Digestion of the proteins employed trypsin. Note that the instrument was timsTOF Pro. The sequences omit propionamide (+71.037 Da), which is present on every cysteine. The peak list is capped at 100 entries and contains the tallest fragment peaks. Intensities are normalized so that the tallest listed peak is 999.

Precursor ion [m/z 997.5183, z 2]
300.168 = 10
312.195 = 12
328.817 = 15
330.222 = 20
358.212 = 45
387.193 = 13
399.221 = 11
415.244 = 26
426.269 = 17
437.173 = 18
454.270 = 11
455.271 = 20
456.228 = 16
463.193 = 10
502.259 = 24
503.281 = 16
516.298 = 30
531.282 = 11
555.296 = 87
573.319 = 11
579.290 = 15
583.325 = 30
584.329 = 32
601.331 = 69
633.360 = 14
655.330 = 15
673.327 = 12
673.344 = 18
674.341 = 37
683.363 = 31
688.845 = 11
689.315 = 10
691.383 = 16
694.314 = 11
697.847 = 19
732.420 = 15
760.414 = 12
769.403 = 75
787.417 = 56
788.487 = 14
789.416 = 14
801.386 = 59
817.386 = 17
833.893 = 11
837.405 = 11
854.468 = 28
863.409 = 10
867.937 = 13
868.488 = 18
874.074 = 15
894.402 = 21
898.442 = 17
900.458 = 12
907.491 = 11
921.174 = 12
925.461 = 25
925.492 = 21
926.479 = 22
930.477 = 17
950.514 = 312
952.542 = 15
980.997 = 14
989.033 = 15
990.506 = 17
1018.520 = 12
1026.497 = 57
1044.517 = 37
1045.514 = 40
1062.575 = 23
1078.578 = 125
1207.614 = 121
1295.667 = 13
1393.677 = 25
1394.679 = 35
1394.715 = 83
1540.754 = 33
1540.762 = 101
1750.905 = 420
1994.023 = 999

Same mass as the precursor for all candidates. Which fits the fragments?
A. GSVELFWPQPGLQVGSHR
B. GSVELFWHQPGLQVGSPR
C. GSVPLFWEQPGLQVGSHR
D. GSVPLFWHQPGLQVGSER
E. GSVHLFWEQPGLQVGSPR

C
Matched b and y ion counts: 8 for A, 2 for B, 14 for C, 8 for D and 2 for E.

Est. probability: 99%
Assignments: [(358.21, "internal-PLF"), (426.27, "a5"), (454.27, "b5"), (456.23, "y4"), (531.28, "y10-NH3(2+)"), (555.30, "y5"), (583.33, "b6-H2O"), (601.33, "b6"), (683.36, "y6"), (688.85, "y12-NH3(2+)"), (769.40, "b7-H2O"), (787.42, "b7"), (898.44, "b8-H2O"), (925.49, "y16(2+)"), (950.51, "y9"), (1026.50, "b9-H2O"), (1044.52, "b9"), (1045.51, "b9+i"), (1078.58, "y10"), (1207.61, "y11"), (1393.68, "y12"), (1394.68, "y12+i"), (1540.76, "y13"), (1750.91, "y15"), (1994.02, "prec")]